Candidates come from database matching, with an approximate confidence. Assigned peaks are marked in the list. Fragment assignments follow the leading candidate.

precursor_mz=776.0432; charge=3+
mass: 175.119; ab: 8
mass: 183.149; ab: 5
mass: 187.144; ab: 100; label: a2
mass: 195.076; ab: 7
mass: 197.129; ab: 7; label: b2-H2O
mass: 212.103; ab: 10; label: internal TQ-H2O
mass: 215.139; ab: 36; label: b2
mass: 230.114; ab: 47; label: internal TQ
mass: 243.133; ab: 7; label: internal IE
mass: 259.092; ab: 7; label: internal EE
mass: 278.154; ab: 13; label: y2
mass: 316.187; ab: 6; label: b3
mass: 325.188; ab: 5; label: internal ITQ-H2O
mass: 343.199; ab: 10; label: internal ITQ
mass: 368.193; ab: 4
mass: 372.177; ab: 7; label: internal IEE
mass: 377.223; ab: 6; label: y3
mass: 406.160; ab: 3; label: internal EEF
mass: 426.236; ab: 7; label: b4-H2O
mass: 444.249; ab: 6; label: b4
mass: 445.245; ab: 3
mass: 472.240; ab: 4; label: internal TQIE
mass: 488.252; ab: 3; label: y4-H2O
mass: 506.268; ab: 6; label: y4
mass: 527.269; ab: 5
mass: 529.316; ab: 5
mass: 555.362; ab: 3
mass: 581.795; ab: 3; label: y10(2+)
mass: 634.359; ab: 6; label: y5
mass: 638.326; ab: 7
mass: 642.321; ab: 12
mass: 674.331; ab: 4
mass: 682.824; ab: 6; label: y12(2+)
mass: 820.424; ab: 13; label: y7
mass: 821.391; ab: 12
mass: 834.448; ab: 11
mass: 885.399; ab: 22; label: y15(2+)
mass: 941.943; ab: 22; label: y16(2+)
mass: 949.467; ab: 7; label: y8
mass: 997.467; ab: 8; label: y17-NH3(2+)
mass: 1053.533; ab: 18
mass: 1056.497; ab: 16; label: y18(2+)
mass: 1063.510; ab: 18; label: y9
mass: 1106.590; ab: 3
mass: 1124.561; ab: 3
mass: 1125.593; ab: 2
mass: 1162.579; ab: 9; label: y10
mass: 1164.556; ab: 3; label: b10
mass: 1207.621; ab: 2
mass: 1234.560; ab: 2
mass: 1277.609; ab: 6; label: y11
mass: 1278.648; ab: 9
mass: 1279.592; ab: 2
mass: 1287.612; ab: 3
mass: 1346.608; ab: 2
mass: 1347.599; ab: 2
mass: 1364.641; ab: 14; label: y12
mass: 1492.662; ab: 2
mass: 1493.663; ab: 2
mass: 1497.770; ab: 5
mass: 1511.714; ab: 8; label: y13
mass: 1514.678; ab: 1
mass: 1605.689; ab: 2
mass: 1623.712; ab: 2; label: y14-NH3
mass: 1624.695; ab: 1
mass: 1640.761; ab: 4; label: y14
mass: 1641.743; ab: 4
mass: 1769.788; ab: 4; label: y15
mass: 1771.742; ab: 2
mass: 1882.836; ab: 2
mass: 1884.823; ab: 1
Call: TITQIEEFSDVNEGEKEVMK
Probability correct: 0.99
Other possibilities: nothing close
Molecular formula: C99H160N24O38S
Monoisotopic mass: 2325.1046 Da
Error: +1.4 ppm
Explained intensity: 75%
Cleavages seen: 16 of 19
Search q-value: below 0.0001
Source protein: Polycomb protein Suz12 (Suz12, Q80U70)
Protein positions: 598-617
Precursor neutral mass: 2325.108 Da
Order taken from the database: T1-I2, G14-E15, M19-K20

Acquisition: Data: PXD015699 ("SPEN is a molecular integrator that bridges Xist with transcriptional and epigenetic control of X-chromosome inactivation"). The biological source of the sample is Mus musculus. Conditions of this sample: material: nuclear extract; extract: GFP-trap immunoprecipitate. Peptides were produced with trypsin as the protease. Peptides were fragmented with HCD and the spectra were recorded on Q Exactive HF-X.